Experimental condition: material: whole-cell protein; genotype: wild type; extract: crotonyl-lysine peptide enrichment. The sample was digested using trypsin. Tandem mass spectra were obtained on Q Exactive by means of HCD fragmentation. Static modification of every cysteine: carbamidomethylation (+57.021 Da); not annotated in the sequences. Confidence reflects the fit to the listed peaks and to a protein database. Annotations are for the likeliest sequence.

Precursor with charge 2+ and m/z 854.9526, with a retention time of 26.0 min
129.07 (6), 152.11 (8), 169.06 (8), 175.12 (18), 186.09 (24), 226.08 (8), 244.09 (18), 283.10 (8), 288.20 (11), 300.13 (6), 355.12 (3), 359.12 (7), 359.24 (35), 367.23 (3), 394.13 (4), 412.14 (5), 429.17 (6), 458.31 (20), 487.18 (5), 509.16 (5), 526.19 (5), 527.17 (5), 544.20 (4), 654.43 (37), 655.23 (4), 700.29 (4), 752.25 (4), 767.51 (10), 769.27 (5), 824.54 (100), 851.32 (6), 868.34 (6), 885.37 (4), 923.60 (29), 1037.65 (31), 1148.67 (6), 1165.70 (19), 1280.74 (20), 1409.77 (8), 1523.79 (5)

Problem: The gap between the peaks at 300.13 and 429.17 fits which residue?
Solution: Gap: 129.04 | Match: glutamate (E) | Residue mass: 129.04

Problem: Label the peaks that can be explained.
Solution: y1 = 175.12 | y2 = 288.20 | y3 = 359.24 | y4 = 458.31 | y5 = 654.43 | y6 = 767.51 | y7 = 824.54 | y8 = 923.60 | y9 = 1037.65 | y10 = 1165.70 | y11 = 1280.74 | y12 = 1409.77 | b2 = 186.09 | b3 = 300.13 | b4 = 429.17 | b5 = 544.20 | b8 = 885.37 | b2-NH3 = 169.06 | b3-NH3 = 283.10 | b4-NH3 = 412.14 | b5-H2O = 526.19 | b5-NH3 = 527.17 | b6-NH3 = 655.23 | b7-NH3 = 769.27 | b8-NH3 = 868.34 | int NE-H2O = 226.08 | int NE = 244.09 | int NED = 359.12 | int GIK[Crotonyl] = 367.23 | int QNED = 487.18

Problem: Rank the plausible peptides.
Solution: GQNEDQNVGIK[Crotonyl]VALR - very high

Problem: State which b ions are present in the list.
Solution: b2, b3, b4, b5 and b8.